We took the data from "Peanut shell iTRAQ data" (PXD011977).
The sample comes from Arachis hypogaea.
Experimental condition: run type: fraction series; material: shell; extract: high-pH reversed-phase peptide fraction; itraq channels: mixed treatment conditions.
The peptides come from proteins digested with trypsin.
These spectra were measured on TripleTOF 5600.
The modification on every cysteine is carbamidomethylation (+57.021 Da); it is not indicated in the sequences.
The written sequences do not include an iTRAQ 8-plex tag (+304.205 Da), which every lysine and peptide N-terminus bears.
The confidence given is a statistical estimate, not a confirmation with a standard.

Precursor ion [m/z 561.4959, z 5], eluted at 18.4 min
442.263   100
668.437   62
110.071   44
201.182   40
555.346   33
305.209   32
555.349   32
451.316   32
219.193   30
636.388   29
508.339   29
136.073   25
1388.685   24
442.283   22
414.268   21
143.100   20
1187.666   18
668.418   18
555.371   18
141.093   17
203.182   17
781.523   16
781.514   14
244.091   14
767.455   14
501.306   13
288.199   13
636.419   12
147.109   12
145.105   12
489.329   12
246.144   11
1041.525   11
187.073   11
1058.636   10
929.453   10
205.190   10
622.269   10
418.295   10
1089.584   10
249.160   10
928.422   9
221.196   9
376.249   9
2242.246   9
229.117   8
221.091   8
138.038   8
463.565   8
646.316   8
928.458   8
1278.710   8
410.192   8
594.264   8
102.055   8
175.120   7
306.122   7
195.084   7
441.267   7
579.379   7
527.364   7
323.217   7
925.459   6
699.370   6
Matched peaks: {"451.316": "y1 +K", "508.339": "y2 +G", "579.379": "y3 +A", "636.388": "y4 +G", "1089.584": "y8", "646.316": "y10(2+) +SD", "1388.685": "y11 +P", "463.565": "y11(3+)", "442.263": "b1 +H", "555.349": "b2 +I", "668.437": "b3 +I", "781.523": "b4 +L", "501.306": "b6(2+) +YG", "1058.636": "b7 +G", "1187.666": "b8 +E", "527.364": "a2", "221.091": "int YG", "229.117": "int ID", "244.091": "int DQ", "102.055": "imm. E", "110.071": "imm. H", "136.073": "imm. Y", "305.209": "intact tag"}
Proposed peptides:
- HIILYGGEIDPSDQGHMGAGK [0.99]
Modifications: only the fixed ones; Chemical formula: C109[13C]14H195N33[15N]2O37S; Calculated mass: 2802.4584 Da; Error: -5.5 ppm; Bonds covered: 14 of 20; Protein's organism: Arachis hypogaea; Order not shown by the fragments: Y5-G6, I9-D10, S12-D13, Q14-M17